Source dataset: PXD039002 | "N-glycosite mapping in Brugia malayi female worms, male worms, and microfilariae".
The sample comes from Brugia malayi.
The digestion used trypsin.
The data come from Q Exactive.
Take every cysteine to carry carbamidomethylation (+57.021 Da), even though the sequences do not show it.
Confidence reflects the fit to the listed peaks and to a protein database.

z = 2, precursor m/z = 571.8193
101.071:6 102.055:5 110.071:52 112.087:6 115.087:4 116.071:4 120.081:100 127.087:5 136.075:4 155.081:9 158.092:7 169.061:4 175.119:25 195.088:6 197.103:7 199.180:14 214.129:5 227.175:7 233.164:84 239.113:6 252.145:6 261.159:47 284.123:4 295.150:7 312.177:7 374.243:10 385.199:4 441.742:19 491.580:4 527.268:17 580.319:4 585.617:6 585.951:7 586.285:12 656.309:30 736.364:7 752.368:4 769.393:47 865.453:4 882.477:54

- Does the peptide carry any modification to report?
  The answer is no.

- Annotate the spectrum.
  102.055 is imm. E | 110.071 is imm. H | 112.087 is imm. R-NH3 | 120.081 is imm. F | 158.092 is y1-NH3 | 175.119 is y1 | 199.180 is int(II-CO) | 227.175 is int(II) | 233.164 is a2 | 239.113 is int(TH) | 261.159 is b2 | 295.150 is y2-NH3 | 312.177 is y2 | 374.243 is b3 | 385.199 is y6++ | 441.742 is y7++ | 527.268 is y4 | 656.309 is y5 | 752.368 is y6-NH3 | 769.393 is y6 | 865.453 is y7-NH3 | 882.477 is y7

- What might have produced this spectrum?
  FIILENTHR (99%)

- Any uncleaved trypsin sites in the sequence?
  Missed sites: 0.

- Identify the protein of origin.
  Bm3908 (Bm3908, A0A0H5SA23), residues 473 to 481; number of other genes with the same peptide: 1.

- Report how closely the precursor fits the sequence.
  Calc. m/z 571.8195, error -0.3 ppm.